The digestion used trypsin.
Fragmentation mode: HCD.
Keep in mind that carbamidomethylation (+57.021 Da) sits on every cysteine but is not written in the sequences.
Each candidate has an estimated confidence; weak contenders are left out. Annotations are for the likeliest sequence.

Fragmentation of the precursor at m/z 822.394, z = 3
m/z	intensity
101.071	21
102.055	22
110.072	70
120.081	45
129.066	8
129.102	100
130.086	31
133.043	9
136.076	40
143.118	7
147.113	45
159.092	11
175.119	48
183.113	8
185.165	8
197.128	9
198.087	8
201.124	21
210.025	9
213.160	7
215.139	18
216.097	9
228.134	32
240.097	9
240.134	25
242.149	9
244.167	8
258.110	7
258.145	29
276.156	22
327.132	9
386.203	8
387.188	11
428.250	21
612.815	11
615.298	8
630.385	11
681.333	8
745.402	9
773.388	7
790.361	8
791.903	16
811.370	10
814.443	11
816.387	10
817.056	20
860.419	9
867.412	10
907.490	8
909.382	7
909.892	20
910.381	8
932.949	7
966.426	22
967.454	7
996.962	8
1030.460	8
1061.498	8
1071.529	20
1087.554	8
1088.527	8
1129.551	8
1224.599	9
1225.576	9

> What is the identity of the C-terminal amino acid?
Lysine, i.e. K.

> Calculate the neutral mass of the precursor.
It comes to 2464.160 Da, via (m/z − 1.00728) × 3.

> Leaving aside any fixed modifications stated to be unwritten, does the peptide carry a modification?
None to report.

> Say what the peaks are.
101.071 → a1
102.055 → Imm-E
110.072 → Imm-H
129.102 → y1-H2O
130.086 → y1-NH3
147.113 → y1
198.087 → b2-H2O
216.097 → b2
258.145 → y2-H2O
276.156 → y2
327.132 → b3-H2O
386.203 → y3-H2O
387.188 → y3-NH3
612.815 → y10++
630.385 → y5
681.333 → y11++
745.402 → y6
816.387 → p-H2O+++
860.419 → y7
909.382 → b15-H2O++
909.892 → b15-NH3++
966.426 → b16-NH3++
996.962 → y16++
1087.554 → y9
1224.599 → y10

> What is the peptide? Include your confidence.
QSEKEMEELHHNIDDLLQEK, firm

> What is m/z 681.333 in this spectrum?
Peak at m/z 681.333, assigned y11++: the last 11 residues (HHNIDDLLQEK), charge 2+.

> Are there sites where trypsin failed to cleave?
1 found, after K4.